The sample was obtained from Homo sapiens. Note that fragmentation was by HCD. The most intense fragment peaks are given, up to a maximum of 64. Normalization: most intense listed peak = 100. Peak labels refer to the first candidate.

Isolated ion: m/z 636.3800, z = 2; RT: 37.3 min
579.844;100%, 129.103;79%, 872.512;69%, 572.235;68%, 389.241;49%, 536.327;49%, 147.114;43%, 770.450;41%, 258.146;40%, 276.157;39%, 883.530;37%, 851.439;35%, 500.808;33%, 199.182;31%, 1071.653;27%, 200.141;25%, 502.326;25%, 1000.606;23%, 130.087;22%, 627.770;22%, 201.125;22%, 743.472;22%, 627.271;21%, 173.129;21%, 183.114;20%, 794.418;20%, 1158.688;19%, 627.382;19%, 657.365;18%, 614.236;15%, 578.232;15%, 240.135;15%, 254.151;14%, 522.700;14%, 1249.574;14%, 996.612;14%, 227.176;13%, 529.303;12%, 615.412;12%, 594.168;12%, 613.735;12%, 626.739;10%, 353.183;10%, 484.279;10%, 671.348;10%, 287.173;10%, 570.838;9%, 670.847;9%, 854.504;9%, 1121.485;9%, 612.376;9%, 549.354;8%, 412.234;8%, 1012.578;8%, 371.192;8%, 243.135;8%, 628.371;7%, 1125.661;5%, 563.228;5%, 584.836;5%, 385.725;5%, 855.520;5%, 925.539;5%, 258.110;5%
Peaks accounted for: 147.11 (y1+), 276.16 (y2+), 389.24 (y3+), 502.33 (y4+), 615.41 (y5+), 743.47 (y6+), 872.51 (y7+), 1000.61 (y8+), 500.81 (y8++), 1071.65 (y9+), 536.33 (y9++), 1158.69 (y10+), 579.84 (y10++), 201.13 (b2+), 529.30 (b5+), 657.37 (b6+), 770.45 (b7+), 385.73 (b7++), 883.53 (b8+), 996.61 (b9+), 1125.66 (b10+), 129.10 (y1-H2O+), 130.09 (y1-NH3+), 258.15 (y2-H2O+), 854.50 (y7-H2O+), 570.84 (y10-H2O++), 183.11 (b2-H2O+), 254.15 (b3-H2O+), 173.13 (a2+), 627.38 (precursor-H2O++), 199.18 (int II-CO), 200.14 (int AK), 227.18 (int II), 243.14 (int LE), 258.11 (int EQ), 287.17 (int SAK), 353.18 (int EQI-H2O), 371.19 (int EQI), 484.28 (int EQII)
Match: ISAKEQIILEK - 90%
Modified residues: none
Chemical formula: C57H102N14O18
Calculated monoisotopic mass: 1270.7497 Da
Share of listed intensity explained: 74%
Backbone bonds with an ion: 10 of 10